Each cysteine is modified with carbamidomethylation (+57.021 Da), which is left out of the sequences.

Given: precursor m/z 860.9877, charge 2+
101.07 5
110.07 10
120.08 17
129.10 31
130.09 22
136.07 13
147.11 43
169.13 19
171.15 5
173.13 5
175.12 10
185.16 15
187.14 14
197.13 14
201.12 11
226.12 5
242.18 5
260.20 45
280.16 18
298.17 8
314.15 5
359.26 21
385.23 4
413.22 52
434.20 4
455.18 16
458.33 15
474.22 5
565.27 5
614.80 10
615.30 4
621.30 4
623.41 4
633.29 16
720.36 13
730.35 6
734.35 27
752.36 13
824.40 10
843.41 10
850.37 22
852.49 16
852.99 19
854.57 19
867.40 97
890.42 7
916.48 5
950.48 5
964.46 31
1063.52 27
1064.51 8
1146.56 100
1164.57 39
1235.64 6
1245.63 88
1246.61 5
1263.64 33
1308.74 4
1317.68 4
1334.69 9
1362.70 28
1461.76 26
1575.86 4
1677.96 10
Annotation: 1146.56 = b10-H2O, 1245.63 = b11-H2O, 260.20 = y2, 147.11 = y1, 1164.57 = b10, 1263.64 = b11, 129.10 = y1-H2O, 1362.70 = b12, 1461.76 = b13, 130.09 = y1-NH3, 359.26 = y3, 458.33 = y4, 201.12 = a2, 110.07 = immonium H, 298.17 = a3, 1235.64 = a11, 242.18 = y2-H2O
Rank 1: DLPECISLVHVVVLK, fairly confident
PTMs: only the fixed ones; Elemental formula: C78H133N19O22S; Monoisotopic mass: 1719.9593 Da; Error: +0.9 ppm; Bonds covered: 5 of 14; From protein: Rho guanine nucleotide exchange factor 33 (ARHGEF33, A8MVX0)

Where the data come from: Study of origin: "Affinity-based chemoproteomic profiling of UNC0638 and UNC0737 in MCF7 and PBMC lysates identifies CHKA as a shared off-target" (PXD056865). Origin (species): Homo sapiens. Digestion protease: trypsin. Note that the instrument was Q Exactive. Fragment peaks have been charge-reduced to 1+ wherever their charge could be determined.